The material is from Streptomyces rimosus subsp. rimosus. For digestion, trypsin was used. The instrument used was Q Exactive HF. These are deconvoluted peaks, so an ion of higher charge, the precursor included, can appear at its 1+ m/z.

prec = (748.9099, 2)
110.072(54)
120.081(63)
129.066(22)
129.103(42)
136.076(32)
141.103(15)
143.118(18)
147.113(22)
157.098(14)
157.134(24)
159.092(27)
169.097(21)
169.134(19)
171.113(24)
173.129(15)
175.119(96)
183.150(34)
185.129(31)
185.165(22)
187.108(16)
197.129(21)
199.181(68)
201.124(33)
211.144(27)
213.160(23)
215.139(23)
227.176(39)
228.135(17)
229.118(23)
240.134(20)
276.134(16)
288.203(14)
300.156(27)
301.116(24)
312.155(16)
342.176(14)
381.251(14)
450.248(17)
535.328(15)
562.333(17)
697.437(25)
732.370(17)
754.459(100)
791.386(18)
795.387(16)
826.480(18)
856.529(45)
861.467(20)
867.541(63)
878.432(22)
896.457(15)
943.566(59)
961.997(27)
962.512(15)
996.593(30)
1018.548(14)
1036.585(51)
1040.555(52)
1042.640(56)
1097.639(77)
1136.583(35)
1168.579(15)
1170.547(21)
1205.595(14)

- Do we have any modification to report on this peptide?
  None.

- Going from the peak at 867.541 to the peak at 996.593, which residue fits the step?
  Observed difference: 129.052. Matching residue: glutamate (E). Residue mass: 129.043.

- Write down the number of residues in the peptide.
  Residues: 15.

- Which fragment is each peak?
  129.066 -> b2+ | 175.119 -> y1+ | 300.156 -> ELG internal | 301.116 -> b4+ | 697.437 -> y6+ | 754.459 -> y7+ | 867.541 -> y8+ | 996.593 -> y9+ | 1097.639 -> y10+

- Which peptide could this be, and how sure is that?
  GAGDVTELGPQILAR
Est. probability: 99%

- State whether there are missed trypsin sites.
  It has none.

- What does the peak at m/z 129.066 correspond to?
  For m/z 129.066, the assignment is b2+: the first 2 residues (GA), charge 1+.

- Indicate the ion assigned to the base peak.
  m/z 754.459 is due to y7+, that is, the last 7 residues (GPQILAR), charge 1+.